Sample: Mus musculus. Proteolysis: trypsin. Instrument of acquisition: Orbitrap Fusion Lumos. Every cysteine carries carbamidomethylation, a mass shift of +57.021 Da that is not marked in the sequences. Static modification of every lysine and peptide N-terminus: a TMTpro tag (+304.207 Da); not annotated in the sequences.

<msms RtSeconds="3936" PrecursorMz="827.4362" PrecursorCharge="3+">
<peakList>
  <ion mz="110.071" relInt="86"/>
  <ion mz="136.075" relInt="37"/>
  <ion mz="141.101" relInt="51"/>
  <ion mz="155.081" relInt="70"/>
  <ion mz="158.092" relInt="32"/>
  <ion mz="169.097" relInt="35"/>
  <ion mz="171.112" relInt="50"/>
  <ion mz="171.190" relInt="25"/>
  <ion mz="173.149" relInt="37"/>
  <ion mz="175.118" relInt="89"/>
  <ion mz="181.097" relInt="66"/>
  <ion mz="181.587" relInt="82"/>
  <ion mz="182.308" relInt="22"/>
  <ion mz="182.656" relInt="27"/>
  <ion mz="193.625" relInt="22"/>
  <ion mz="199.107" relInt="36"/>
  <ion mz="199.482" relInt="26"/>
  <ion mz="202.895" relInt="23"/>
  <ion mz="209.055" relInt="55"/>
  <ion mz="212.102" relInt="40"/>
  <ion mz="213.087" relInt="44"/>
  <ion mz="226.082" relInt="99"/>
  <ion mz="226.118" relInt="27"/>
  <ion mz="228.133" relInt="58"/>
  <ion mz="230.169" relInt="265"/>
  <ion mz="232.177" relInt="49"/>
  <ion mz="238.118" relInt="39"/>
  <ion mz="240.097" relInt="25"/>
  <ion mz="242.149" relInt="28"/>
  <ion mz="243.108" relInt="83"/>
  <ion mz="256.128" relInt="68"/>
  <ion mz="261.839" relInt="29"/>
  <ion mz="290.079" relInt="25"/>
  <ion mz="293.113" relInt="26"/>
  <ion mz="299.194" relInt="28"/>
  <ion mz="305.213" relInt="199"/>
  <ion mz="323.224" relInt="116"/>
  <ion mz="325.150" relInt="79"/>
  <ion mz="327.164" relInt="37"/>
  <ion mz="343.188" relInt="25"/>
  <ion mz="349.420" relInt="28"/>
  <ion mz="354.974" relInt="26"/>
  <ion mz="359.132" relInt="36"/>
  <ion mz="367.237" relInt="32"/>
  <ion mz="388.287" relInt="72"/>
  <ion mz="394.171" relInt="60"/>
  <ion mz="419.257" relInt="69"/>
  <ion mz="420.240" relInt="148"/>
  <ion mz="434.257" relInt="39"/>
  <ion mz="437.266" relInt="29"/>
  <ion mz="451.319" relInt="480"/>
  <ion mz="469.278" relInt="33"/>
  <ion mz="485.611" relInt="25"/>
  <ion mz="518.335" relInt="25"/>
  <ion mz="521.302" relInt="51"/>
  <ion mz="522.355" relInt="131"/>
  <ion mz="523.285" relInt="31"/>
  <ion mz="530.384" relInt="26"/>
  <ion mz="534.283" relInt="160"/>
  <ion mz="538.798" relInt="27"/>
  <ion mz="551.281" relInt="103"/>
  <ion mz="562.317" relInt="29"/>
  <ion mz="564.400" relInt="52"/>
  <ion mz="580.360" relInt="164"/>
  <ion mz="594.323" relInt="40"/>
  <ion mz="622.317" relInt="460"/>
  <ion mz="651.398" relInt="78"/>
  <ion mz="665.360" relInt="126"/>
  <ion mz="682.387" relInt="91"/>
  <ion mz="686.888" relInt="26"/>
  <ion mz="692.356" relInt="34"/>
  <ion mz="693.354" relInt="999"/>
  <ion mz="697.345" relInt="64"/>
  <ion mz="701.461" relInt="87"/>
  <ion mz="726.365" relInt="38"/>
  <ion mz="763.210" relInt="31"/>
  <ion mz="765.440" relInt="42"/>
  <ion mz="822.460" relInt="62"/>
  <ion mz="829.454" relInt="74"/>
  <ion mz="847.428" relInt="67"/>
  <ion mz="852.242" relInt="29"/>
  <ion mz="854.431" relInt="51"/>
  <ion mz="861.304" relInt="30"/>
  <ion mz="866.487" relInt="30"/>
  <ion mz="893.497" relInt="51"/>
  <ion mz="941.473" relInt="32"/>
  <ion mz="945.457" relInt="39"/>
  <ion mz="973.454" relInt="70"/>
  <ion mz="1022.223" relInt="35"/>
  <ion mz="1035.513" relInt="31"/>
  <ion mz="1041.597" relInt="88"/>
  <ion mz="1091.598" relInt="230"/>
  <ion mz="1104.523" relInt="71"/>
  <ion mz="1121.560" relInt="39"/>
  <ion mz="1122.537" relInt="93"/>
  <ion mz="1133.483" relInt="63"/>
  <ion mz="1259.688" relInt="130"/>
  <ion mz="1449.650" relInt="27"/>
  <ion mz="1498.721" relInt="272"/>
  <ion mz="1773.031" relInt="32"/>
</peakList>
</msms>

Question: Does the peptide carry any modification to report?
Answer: None.

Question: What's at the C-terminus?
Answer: Lysine, symbol K.

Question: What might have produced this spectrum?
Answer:
1. DMAAPGTSSVPAPTAGNAEK - firm

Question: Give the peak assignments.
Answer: 451.319 = y1+; 580.360 = y2+; 651.398 = y3+; 765.440 = y4+; 822.460 = y5+; 893.497 = y6+; 1091.598 = y8+; 1259.688 = y10+; 420.240 = b1+; 551.281 = b2+; 622.317 = b3+; 693.354 = b4+; 847.428 = b6+; 1035.513 = b8+; 1122.537 = b9+; 1104.523 = b9-H2O+; 523.285 = a2+; 594.323 = a3+; 665.360 = a4+; 141.101 = int(AP-CO); 155.081 = int(PG); 169.097 = int(AP); 171.112 = int(PT-CO); 181.097 = int(PT-H2O); 199.107 = int(PT); 226.118 = int(APG); 238.118 = int(PGT-H2O); 243.108 = int(AGN); 256.128 = int(PGT); 327.164 = int(APGT); 305.213 = tag ion

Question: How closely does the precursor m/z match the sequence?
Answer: Theoretical m/z = 827.4364, thus error = -0.2 ppm.

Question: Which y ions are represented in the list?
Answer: y1, y2, y3, y4, y5, y6, y8 and y10.

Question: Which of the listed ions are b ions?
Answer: b1, b2, b3, b4, b6, b8 and b9.